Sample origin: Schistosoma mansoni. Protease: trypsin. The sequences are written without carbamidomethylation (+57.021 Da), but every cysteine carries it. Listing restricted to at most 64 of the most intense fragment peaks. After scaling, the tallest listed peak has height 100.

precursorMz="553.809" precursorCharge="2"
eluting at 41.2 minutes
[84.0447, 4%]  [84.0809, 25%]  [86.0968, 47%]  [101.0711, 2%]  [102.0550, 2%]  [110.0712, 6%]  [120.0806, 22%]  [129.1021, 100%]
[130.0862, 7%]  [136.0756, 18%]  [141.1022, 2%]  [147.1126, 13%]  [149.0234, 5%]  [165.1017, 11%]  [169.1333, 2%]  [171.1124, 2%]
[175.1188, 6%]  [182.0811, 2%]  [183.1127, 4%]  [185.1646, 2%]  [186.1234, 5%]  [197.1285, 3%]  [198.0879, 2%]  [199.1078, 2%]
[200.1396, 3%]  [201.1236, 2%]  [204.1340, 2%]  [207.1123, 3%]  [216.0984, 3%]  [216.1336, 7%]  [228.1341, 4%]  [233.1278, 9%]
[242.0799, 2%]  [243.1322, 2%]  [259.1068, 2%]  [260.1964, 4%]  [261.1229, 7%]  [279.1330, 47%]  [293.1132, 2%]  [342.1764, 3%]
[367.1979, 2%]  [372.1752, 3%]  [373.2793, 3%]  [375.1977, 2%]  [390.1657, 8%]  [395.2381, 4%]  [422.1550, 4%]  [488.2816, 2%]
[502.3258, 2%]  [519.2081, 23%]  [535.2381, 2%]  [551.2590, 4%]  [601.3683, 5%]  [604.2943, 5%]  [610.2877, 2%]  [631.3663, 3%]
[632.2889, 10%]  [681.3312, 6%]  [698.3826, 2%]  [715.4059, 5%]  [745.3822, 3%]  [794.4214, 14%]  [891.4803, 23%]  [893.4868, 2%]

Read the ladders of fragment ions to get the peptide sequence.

For precursor m/z 553.809 and charge 2+: neutral mass 1105.603 Da.

We read the y series from the C-terminus, starting from water plus a proton (19.018):
y1 147.1126: +128.0948 = K
y2 260.1964: +113.0838 = L/I
y3 373.2793: +113.0829 = L/I
y4 502.3258: +129.0465 = E
y5 631.3663: +129.0405 = E
y6 794.4214: +163.0551 = Y
y7 891.4803: +97.0589 = P
What is left from the last y ion to MH+: 215.13 = maybe K + S; order not shown

Combined: [gap 215.13]PYEELLK. These steps give only the mass of each gap. L is written for L/I.

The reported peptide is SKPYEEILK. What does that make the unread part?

215.13 = SK (calculated 215.127)
Whole peptide: calculated 1105.602 Da, measured 1105.603.

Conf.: 0.99
Assignments:
129.1021  y1-H2O+
86.0968  imm. L/I
84.0809  imm. K-NH3
519.2081  int(PYEE)
891.4803  y7+
136.0756  imm. Y
794.4214  y6+
147.1126  y1+
632.2889  int(PYEEI)
390.1657  int(PYE)
130.0862  y1-NH3+
216.1336  b2+
260.1964  y2+
422.1550  int(YEE)
84.0447  imm. E-H2O
631.3663  y5+
372.1752  int(EEI)
373.2793  y3+
102.0550  imm. E
502.3258  y4+
535.2381  int(YEEI)
199.1078  b2-NH3+